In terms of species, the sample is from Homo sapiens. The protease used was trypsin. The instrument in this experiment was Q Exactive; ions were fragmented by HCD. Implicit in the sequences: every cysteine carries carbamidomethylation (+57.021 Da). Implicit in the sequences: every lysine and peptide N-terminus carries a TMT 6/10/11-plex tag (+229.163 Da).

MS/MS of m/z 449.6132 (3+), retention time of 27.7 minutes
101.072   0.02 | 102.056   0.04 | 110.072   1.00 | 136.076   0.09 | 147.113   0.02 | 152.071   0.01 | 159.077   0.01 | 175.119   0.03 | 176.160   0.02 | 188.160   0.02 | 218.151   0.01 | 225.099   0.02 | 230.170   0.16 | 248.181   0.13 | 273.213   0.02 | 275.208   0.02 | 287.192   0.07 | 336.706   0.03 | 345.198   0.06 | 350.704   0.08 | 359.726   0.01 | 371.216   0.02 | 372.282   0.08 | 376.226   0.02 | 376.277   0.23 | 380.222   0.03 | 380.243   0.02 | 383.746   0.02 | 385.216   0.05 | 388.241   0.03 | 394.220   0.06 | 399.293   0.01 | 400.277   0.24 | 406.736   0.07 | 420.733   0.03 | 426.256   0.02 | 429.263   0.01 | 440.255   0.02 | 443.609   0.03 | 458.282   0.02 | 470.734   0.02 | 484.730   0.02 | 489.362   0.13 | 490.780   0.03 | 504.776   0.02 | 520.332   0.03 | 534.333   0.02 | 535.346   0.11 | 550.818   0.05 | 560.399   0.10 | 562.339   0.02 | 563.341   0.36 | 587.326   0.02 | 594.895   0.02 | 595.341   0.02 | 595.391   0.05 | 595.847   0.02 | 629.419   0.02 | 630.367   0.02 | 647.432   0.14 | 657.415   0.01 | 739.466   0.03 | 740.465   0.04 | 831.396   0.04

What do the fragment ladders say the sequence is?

For the precursor at m/z 449.6132 in charge state 3+, the neutral mass is 1345.818 Da.

Reading from the C-terminal end, the y series starts at water plus a proton (19.018):
y1 376.277: +357.259 = K(+229.16)
y2 489.362: +113.085 = L/I
y3 560.399: +71.037 = A
y4 647.432: +87.033 = S
MH+ minus the last y ion: 699.39 = a stretch that the mass alone does not identify

b series, read from the N-terminus, starting from a proton (1.007):
b1 287.192: +286.185 = G with the terminal +229.16
b2 400.277: +113.085 = L/I
b3 563.341: +163.064 = Y

Given the precursor mass, the b ion at 563.341 and the y ion at 647.432 break bonds that are 137.06 apart: H

Matched to GIYHSALK, 1345.812 Da calc. These steps cannot tell L from I.

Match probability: 99%
Peak assignments: immonium H (110.072), immonium Y (136.076), int SA (159.077), int HS (225.099), cleaved tag (230.170), b1 (287.192), b4 2+ (350.704), a2 (372.282), y1 (376.277), y5-H2O 2+ (383.746), b5-H2O 2+ (385.216), b5 2+ (394.220), b2 (400.277), b6-H2O 2+ (420.733), precursor-H2O 3+ (443.609), y2 (489.362), a3 (535.346), y3 (560.399), b3 (563.341), y4-H2O (629.419), y4 (647.432)